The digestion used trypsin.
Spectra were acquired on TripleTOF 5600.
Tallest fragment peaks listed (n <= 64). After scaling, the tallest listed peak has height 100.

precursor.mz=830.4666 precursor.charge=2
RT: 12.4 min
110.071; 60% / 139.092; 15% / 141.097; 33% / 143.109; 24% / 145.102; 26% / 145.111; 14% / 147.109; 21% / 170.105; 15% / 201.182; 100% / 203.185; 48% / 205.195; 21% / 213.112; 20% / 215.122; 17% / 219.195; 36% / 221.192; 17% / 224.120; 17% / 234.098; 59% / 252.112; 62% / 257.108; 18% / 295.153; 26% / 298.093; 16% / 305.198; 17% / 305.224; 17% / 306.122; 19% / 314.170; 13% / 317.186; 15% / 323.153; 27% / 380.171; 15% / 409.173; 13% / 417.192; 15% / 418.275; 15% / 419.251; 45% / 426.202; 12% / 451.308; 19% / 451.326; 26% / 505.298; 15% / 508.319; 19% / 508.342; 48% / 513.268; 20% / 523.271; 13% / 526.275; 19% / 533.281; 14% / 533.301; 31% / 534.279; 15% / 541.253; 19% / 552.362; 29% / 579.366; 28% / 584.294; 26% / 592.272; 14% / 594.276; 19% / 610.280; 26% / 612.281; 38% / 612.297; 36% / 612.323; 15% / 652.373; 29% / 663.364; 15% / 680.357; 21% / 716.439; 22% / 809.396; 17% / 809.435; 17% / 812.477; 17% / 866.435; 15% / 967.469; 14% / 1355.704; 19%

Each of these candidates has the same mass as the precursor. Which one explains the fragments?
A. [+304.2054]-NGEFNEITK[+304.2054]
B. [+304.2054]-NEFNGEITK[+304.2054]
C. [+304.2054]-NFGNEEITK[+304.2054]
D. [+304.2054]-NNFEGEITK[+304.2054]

D, that is, [+304.2054]-NNFEGEITK[+304.2054]. Matched b and y ions by option: 4 for A, 5 for B, 4 for C and 7 for D.

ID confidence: 0.99
Marked peaks:
ion	m/z
b(1)	419.251
b(2)	533.301
y(2)	552.362
a(3)	652.373
y(1)	451.326
b(3)	680.357
b(4)	809.396
y(8)-H2O++	612.323
a(2)	505.298
b(5)	866.435